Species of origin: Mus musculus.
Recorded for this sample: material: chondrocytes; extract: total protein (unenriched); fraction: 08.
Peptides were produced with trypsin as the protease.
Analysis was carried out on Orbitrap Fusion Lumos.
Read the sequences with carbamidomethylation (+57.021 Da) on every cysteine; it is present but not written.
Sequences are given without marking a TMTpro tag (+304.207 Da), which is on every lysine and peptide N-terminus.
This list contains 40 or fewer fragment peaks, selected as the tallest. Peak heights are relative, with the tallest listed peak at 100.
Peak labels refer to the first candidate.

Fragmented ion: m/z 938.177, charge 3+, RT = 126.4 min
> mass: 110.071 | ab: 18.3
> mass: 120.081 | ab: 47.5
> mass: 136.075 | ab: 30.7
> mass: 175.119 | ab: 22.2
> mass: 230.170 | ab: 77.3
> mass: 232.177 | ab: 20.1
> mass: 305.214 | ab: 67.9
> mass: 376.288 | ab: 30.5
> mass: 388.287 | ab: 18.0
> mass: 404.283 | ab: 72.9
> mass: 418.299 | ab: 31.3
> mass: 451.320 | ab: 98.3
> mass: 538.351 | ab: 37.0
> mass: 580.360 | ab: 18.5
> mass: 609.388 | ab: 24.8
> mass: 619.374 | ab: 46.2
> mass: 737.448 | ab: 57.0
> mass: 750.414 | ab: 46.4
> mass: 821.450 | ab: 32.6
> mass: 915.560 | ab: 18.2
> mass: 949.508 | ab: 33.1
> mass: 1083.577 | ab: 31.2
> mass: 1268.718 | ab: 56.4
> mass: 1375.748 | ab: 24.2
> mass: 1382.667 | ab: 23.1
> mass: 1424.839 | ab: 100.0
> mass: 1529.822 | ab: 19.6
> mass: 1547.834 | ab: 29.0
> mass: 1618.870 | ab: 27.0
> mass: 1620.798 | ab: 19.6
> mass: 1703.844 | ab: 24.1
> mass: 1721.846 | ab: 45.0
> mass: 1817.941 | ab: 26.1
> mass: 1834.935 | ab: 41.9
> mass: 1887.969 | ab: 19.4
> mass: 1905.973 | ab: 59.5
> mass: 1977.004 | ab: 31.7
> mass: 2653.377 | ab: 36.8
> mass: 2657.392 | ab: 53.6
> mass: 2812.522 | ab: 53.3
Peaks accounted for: 451.32 = y1 +K | 538.35 = y2 +S | 609.39 = y3 +A | 737.45 = y5 +GA | 404.28 = b1 +V | 619.37 = b3 +SQ | 750.41 = b4 +M | 821.45 = b5 +A | 949.51 = b6 +Q | 1620.80 = b11 | 1721.85 = b12 +T | 1834.94 = b13 +L | 1905.97 = b14 +A | 1977.00 = b15 +A | 1703.84 = b12-H2O | 1887.97 = b14-H2O | 376.29 = a1 | 2812.52 = precursor | 120.08 = F immonium | 136.08 = Y immonium | 305.21 = intact tag
Candidate sequences:
* VSQMAQYFEPLTLAAVGAASK, carrying a sodium ion in place of a proton (+21.982 Da) at an undetermined site, probability 90%
Taxon: Mus musculus
Measured neutral mass: 2811.509 Da